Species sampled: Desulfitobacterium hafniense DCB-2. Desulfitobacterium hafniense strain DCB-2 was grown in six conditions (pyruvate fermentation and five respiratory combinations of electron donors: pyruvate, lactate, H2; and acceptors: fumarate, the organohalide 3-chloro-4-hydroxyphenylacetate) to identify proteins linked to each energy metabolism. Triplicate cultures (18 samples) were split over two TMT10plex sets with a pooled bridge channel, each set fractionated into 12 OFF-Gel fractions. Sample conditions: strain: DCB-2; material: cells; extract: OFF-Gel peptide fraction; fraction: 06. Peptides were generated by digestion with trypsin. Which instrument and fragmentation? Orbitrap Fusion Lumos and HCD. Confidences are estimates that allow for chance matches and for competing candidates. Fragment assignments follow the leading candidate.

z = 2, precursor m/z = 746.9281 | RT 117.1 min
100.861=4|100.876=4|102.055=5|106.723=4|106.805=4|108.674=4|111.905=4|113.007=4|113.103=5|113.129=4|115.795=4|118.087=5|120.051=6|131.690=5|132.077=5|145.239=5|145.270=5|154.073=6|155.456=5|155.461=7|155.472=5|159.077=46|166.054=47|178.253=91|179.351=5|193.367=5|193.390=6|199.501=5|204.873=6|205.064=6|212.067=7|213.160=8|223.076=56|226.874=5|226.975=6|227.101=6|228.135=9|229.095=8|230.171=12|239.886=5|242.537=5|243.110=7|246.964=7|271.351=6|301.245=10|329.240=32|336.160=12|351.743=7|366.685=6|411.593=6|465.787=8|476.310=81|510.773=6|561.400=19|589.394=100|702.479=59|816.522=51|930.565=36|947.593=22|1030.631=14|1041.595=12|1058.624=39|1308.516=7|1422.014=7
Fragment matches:
mz,ion
166.05,y1
223.08,y2
336.16,y3
329.24,b1
476.31,b2
589.39,b3
702.48,b4
816.52,b5
930.57,b6
1058.62,b7
102.06,y1-CH4SO
159.08,y2-CH4SO
205.06,y2-H2O
1041.60,b7-NH3
301.25,a1
561.40,a3
1030.63,a7
213.16,int(VL)
228.14,int(LN)
229.10,int(NN)
243.11,int(NQ)
230.17,tag ion
Assignment: (tmt)-VFILNNQVLGM(ox)
Certainty: 99%
Mods: a TMT 6/10/11-plex tag on the N-terminus and oxidation on M11 | Elemental formula: C65[13C]4H114N15[15N]O18S | Precursor error: +6.3 ppm | Intensity explained: 67% | Bond coverage: 10 of 10 | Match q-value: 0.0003 | Peptide ends: one end was not made by the enzyme